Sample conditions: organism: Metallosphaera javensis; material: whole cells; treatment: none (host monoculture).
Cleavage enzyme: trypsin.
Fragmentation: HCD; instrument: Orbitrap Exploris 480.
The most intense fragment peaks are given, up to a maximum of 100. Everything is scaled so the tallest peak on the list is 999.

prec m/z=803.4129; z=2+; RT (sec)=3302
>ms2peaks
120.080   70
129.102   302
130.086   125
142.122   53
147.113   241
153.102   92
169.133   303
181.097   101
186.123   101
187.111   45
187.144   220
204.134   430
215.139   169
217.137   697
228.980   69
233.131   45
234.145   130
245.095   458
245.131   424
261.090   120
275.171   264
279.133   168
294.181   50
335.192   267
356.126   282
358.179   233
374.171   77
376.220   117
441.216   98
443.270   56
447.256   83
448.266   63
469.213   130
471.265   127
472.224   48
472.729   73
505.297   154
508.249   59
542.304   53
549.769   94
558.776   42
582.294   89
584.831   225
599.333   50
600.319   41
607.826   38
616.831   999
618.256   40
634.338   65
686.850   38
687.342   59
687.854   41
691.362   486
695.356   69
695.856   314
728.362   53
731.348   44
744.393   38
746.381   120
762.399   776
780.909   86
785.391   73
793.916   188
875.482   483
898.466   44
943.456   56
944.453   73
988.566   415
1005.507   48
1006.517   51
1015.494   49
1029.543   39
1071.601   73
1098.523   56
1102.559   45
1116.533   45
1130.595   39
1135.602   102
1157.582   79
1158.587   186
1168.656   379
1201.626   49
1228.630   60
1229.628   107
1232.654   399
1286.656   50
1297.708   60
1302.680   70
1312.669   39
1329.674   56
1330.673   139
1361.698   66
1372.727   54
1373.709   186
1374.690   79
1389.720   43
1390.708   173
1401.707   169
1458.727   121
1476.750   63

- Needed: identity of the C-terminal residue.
  Residue: lysine (K).

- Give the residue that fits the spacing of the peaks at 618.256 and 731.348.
  A difference of 113.092 is observed; it matches leucine or isoleucine (L/I), residue mass 113.084.

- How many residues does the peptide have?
  Residue count: 15.

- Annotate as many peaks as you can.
  147.113: y1, 234.145: y2, 335.192: y3, 505.297: y5, 634.338: y6, 691.362: y7, 762.399: y8, 875.482: y9, 988.566: y10, 1135.602: y11, 1232.654: y12, 616.831: y12++, 1361.698: y13, 245.131: b2, 374.171: b3, 618.256: b5, 731.348: b6, 129.102: y1-H2O, 130.086: y1-NH3, 744.393: y8-H2O, 1071.601: y11-CH4SO, 1168.656: y12-CH4SO, 584.831: y12-CH4SO++, 607.826: y12-H2O++, 217.137: a2, 187.144: int(IT-CO), 215.139: int(IT), 245.095: int(PM(+15.99)), 261.090: int(ME), 358.179: int(PM(+15.99)L), 471.265: int(PM(+15.99)LL), 542.304: int(PM(+15.99)LLA)

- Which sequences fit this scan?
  {"IMEPM(+15.99)LLAGEGITSK": "99%"}

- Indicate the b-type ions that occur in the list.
  b2, b3, b5 and b6.

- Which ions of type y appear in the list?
  y1, y2, y3, y5, y6, y7, y8, y9, y10, y11, y12 and y13.

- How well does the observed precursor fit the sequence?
  The error is -2.6 ppm relative to the theoretical m/z of 803.4150.